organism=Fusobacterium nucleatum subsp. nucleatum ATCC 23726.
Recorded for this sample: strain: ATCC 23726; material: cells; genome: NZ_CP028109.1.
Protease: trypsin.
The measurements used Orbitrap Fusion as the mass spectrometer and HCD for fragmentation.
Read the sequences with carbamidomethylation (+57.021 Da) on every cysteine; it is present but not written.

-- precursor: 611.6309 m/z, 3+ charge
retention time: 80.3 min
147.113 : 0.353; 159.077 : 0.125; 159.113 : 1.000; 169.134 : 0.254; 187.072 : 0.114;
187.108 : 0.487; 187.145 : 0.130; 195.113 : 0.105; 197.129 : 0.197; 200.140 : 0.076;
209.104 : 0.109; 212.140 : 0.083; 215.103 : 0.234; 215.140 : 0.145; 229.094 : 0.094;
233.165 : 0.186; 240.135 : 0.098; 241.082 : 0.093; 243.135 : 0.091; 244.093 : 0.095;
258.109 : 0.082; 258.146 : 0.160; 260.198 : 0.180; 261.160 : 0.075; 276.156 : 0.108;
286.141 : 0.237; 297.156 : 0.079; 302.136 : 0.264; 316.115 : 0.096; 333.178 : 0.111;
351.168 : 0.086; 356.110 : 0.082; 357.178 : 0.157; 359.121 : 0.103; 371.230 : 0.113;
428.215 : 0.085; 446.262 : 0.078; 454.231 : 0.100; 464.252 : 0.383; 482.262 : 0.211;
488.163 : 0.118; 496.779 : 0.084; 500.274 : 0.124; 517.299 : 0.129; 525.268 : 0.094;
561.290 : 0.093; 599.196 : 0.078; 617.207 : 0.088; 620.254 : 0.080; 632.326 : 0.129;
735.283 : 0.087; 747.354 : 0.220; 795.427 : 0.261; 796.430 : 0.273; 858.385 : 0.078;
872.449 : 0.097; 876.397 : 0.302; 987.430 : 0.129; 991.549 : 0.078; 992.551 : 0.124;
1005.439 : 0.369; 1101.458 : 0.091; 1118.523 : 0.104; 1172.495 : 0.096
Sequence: SVDVAAATLEEDDQELK
Posterior probability: 0.99
Modifications: none | Formula: C76H125N19O33 | Monoisotopic mass: 1831.8687 Da | Protein match: Electron transfer flavoprotein FAD-binding domain protein (etfA, D5RDU7)
Labelled peaks:
147.113 y1
260.198 y2
517.299 y4
632.326 y5
747.354 y6
876.397 y7
1005.439 y8
1118.523 y9
187.108 b2
302.136 b3
371.230 y3-18
500.274 y4-17
858.385 y7-18
987.430 y8-18
454.231 b5-18
525.268 b6-18
159.113 a2
187.145 TL-28 internal
197.129 TL-18 internal
215.103 VD internal
215.140 TL internal
243.135 LE internal
244.093 DQ internal
258.109 QE internal
286.141 DVA internal
357.178 DVAA internal
359.121 DDQ internal
488.163 EDDQ internal